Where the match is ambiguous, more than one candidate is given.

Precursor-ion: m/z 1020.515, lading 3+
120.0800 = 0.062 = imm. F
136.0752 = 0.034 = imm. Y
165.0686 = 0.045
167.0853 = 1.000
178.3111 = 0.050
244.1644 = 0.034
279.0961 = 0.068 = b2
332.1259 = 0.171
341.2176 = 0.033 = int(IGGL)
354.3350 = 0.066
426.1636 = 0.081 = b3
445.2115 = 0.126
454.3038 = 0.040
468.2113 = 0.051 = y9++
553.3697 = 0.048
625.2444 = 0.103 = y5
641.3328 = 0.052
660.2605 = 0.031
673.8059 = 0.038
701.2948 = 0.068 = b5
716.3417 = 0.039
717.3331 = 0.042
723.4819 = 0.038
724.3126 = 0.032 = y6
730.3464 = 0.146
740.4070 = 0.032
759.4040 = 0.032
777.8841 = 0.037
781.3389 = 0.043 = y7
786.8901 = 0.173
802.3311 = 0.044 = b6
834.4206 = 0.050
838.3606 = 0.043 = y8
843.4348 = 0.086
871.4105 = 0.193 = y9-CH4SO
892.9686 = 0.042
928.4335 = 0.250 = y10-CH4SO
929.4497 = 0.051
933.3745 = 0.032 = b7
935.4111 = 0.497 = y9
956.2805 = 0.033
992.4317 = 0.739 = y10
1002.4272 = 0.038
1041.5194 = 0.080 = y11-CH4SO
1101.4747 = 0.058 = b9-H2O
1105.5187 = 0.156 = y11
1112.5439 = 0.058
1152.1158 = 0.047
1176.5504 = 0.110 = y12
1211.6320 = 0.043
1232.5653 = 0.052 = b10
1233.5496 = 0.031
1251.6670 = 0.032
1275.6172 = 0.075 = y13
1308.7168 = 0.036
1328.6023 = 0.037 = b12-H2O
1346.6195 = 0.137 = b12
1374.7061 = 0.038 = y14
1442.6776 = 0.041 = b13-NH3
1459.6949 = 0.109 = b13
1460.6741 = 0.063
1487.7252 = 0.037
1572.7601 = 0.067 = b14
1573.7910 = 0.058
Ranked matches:
1) YDFFQTMSVIGGLLLVVALGPGGVSM(ox)DEK | 0.99
Modified residues: oxidation on M26; Elemental formula: C139H219N31O42S2; Theoretical neutral mass: 3058.5395 Da; Bond coverage: 19 of 28; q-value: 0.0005; Neutral mass: 3058.523 Da; Residues the ladder does not order: Y1-D2, F4-Q5, S8-I10, S25-K29

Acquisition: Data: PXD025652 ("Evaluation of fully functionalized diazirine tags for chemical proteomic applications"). The sample derives from Homo sapiens. The protease here was trypsin. Instrument = Orbitrap Fusion Lumos; fragmentation = HCD.